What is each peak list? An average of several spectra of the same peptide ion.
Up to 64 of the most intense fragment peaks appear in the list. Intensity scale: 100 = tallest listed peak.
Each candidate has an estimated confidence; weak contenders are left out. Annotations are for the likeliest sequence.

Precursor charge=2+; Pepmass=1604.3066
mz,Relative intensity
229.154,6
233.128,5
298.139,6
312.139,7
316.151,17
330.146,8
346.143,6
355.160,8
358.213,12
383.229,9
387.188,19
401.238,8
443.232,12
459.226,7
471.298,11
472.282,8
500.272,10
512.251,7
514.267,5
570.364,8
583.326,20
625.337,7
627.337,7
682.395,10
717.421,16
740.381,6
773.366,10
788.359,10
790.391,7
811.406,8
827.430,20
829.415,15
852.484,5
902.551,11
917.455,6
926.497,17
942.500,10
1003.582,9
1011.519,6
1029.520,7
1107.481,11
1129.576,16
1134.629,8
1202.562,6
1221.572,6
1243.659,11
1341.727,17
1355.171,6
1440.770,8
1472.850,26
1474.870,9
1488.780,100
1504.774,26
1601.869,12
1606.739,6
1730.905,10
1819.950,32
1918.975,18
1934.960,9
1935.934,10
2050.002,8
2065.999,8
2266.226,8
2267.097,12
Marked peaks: 717.421 = y6 | 902.551 = y8 +GK | 1003.582 = y9 +T | 1134.629 = y10 +M | 1488.780 = y13 +PQE | 1601.869 = y14 +I | 1730.905 = y15 +E | 1918.975 = y17 +GM | 2065.999 = y18 +M[+15.9949] | 316.151 = b3 +LSD | 500.272 = b5 +IA | 829.415 = b8 +PTM | 942.500 = b9 +L | 1029.520 = b10 +S | 1606.739 = b15 | 298.139 = b3-H2O | 811.406 = b8-H2O | 1011.519 = b10-H2O | 472.282 = a5 | 312.139 = int PTM-H2O | 330.146 = int PTM | 355.160 = int PQE | 358.213 = int PLF | 383.229 = int IAPT | 387.188 = int SDIA | 443.232 = int PTML | 471.298 = int PLFI | 570.364 = int PLFIV
Leading candidate: LSDIAPTMLSLM[+15.9949]GMEIPQEMTGKPLFIVE
Confidence: 55%
Alternative assignments: LSDIAPTMLSLMGM[+15.9949]EIPQEMTGKPLFIVE, 40%
These differ only in where the modification sits.
Source protein: 2,3-bisphosphoglycerate-independent phosphoglycerate mutase (gpmI, P37689)

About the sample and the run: Organism: Escherichia coli. Fragmentation | HCD.